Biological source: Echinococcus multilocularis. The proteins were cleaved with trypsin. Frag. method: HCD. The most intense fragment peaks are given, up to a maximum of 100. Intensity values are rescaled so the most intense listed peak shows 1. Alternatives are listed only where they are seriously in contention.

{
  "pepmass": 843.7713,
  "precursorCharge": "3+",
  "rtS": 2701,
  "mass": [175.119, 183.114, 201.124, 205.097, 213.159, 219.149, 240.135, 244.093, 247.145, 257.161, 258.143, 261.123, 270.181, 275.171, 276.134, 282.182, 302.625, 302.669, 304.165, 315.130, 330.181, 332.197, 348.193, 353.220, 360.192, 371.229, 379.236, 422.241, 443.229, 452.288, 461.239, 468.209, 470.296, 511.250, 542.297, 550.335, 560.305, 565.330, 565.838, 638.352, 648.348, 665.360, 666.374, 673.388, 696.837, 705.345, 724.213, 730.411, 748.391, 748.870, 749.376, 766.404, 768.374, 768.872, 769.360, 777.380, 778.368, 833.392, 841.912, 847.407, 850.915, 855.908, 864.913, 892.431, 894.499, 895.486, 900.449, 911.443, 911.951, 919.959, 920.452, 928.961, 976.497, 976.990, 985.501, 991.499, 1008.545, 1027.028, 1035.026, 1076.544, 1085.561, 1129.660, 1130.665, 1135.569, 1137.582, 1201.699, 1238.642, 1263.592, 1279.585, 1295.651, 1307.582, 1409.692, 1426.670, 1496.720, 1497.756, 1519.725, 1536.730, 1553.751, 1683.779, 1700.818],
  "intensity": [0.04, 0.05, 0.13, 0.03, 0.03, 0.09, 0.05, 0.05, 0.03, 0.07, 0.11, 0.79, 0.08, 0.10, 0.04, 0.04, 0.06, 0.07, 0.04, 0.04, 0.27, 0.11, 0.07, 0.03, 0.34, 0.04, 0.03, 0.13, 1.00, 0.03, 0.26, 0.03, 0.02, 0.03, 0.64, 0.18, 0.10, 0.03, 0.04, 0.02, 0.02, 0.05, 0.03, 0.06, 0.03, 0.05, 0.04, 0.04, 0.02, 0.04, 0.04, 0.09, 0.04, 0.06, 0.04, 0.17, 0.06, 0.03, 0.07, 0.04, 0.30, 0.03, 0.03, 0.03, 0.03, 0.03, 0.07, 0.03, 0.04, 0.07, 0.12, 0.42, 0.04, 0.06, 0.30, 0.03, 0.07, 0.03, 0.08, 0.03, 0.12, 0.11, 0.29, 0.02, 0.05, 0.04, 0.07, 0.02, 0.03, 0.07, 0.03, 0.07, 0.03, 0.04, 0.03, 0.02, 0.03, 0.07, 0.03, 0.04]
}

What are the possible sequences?
(ac)-AFVTVLGVFGSNGTENKTDKFQK 0.99

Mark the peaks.
ion	m/z
y2	275.171
y3	422.241
y4	550.335
y5	665.360
y6	766.404
y7	894.499
y8	1008.545
y9	1137.582
y10	1238.642
y11	1295.651
y12	1409.692
y12(2+)	705.345
y13	1496.720
y13(2+)	748.870
y14	1553.751
y14(2+)	777.380
y15	1700.818
y15(2+)	850.915
y16(2+)	900.449
y17(2+)	928.961
y18(2+)	985.501
y19(2+)	1035.026
y20(2+)	1085.561
b2	261.123
b3	360.192
b4	461.239
b5	560.305
b6	673.388
b7	730.411
y2-H2O	257.161
y2-NH3	258.143
y6-H2O	748.391
y6-NH3	749.376
y12-NH3(2+)	696.837
y14-NH3	1536.730
y14-H2O(2+)	768.374
y14-NH3(2+)	768.872
y15-NH3	1683.779
y15-H2O(2+)	841.912
y17-H2O(2+)	919.959
y17-NH3(2+)	920.452
y18-H2O(2+)	976.497
y18-NH3(2+)	976.990
y20-H2O(2+)	1076.544
b4-H2O	443.229
b5-H2O	542.297
a3	332.197
int. VT-H2O	183.114
int. VT	201.124
int. FG	205.097
int. VL	213.159
int. FV-CO	219.149
int. EN	244.093
int. FV	247.145
int. VLG	270.181
int. FQ	276.134
int. GVF	304.165
int. FVT-H2O	330.181
int. FVT	348.193
int. TVLG	371.229

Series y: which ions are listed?
y2, y3, y4, y5, y6, y7, y8, y9, y10, y11, y12, y13, y14, y15, y16, y17, y18, y19 and y20.

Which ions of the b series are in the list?
b2, b3, b4, b5, b6 and b7.